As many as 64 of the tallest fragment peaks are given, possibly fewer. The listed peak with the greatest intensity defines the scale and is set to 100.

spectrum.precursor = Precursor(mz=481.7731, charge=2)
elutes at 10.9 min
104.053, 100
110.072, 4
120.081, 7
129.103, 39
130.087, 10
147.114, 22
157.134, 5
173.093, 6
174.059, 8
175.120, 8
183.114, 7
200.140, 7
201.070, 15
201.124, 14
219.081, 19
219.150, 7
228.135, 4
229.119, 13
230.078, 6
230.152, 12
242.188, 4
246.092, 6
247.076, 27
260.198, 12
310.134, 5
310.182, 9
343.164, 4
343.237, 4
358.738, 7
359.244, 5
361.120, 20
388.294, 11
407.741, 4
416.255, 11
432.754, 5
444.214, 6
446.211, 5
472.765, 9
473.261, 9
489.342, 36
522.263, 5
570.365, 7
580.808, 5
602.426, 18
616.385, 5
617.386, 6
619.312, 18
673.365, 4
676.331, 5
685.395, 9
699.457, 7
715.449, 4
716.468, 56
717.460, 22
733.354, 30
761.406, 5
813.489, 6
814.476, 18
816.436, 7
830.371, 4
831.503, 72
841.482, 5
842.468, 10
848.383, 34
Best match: MDNLTKLK
Probability correct: 99%
Elemental formula: C41H75N11O13S
Calculated monoisotopic mass: 961.5267 Da
Error: +5.2 ppm
Cleavages seen: 7 of 7
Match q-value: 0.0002
Organism: Acididesulfobacillus acetoxydans
Neutral mass: 961.532 Da
Order not fixed by the main ion series: none
Peak assignments:
104.053 → Imm-M
129.103 → y1-H2O
130.087 → y1-NH3
147.114 → y1
200.140 → internal NL-CO
219.081 → a2
228.135 → internal NL
230.078 → internal DN
230.152 → internal TK
242.188 → y2-H2O
247.076 → b2
260.198 → y2
343.237 → internal LTK
358.738 → y6(2+)
361.120 → b3
388.294 → y3
407.741 → y7-NH3(2+)
416.255 → y7(2+)
444.214 → internal DNLT
472.765 → precursor-H2O(2+)
473.261 → precursor-NH3(2+)
489.342 → y4
602.426 → y5
716.468 → y6
813.489 → y7-H2O
814.476 → y7-NH3
816.436 → b7
831.503 → y7
Likely also present: IDGGPPDYK, charge 2, m/z 481.24; its peaks: b2 229.119, b4 343.164, y5 619.312, y6 676.331, y7 733.354, y8 848.383

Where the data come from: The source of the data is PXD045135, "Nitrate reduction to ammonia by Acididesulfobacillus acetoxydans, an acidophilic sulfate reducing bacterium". Biological source: Acididesulfobacillus acetoxydans. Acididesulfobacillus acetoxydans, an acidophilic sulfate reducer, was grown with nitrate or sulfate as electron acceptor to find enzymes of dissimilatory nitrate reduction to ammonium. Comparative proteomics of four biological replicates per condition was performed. Sample details: strain: DSM 29876; material: cells; medium: anoxic basal medium with glycerol and yeast extract; time: mid-exponential phase; treatment: sulfate as electron acceptor (20 mM sulfate). Digest: trypsin. Fragmentation by HCD; spectra measured on Orbitrap Exploris 480.